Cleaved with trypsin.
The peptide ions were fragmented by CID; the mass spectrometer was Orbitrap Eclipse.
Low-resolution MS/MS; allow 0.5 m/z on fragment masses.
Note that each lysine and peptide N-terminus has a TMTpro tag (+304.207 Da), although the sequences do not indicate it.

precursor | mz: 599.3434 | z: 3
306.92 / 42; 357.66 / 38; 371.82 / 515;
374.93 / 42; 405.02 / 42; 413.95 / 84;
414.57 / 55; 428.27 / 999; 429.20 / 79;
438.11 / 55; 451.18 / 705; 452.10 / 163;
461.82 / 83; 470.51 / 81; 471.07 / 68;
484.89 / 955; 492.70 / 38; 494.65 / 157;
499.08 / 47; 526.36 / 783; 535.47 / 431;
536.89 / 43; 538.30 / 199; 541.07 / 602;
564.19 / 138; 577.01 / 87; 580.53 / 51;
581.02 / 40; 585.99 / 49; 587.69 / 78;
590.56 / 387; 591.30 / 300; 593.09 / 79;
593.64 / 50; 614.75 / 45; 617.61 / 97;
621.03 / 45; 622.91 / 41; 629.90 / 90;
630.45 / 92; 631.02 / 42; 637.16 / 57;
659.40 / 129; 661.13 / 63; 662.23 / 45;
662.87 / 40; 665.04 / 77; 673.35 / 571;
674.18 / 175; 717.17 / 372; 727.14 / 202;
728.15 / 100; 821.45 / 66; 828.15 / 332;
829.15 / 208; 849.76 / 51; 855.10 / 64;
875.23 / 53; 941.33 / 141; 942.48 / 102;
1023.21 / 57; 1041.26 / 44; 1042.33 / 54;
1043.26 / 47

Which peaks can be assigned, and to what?
428.27 = b5^2, 484.89 = b6^2, 526.36 = b7-H2O^2, 451.18 = y1, 673.35 = b9^2, 371.82 = b4^2, 535.47 = b7^2, 590.56 = b8-H2O^2, 828.15 = y4, 829.15 = y4 iso1, 727.14 = y3, 452.10 = y1 iso1, 941.33 = y5, 942.48 = y5 iso1, 728.15 = y3 iso1, 499.08 = b2

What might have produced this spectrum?
GHNEIITEFK (98%)

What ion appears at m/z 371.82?
What appears at m/z 371.82 is b4^2, namely the first 4 residues (GHNE), charge 2+.

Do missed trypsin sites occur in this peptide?
No missed sites.

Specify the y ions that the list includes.
y1, y3, y4 and y5.

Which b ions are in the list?
b2, b4, b5, b6, b7 and b9.